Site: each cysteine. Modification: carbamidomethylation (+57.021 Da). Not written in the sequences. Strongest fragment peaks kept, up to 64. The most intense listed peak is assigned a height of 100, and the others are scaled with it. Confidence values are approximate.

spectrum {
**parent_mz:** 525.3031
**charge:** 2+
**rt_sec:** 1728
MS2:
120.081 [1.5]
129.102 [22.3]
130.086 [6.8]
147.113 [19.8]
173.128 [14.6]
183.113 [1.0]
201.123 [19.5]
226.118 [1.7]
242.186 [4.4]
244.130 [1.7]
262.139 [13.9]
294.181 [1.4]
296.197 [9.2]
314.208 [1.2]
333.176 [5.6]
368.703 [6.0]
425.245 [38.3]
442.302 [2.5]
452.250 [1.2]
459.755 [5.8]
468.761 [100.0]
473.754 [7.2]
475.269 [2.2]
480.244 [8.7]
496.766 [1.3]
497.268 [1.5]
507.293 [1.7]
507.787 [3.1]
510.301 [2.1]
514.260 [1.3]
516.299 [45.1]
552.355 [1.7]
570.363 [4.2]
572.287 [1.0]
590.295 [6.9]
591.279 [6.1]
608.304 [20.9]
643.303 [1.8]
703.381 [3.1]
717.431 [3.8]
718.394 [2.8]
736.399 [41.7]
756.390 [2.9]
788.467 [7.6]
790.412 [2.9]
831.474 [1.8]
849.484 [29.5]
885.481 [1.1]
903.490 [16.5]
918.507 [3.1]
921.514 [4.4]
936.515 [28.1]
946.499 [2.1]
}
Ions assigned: imm F 120.081, y1-H2O 129.102, y1-NH3 130.086, y1 147.113, a2 173.128, b2-H2O 183.113, b2 201.123, int. IK 242.186, y2-H2O 244.130, y2 262.139, b3-H2O 296.197, b3 314.208, y3 333.176, y6++ 368.703, y7++ 425.245, b4 442.302, b8++ 452.250, y8-H2O++ 459.755, y8++ 468.761, int. KQFA 475.269, y4 480.244, parent-H2O++ 516.299, b5-H2O 552.355, b5 570.363, y5-H2O 590.295, y5-NH3 591.279, y5 608.304, b6 717.431, y6-H2O 718.394, y6 736.399, b7 788.467, y7-H2O 831.474, y7 849.484, b8-H2O 885.481, b8 903.490, y8-H2O 918.507, y8 936.515
Best candidate: ISIKQFADK
Certainty: 0.99
Runners-up: none
PTMs: none | Precursor error: -0.0 ppm | Matched intensity: 93% | Precursor neutral mass: 1048.592 Da

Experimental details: Conditions of this sample: run type: standard. Fragmentation was done with HCD. No biological sample was used; the peptides were synthesised.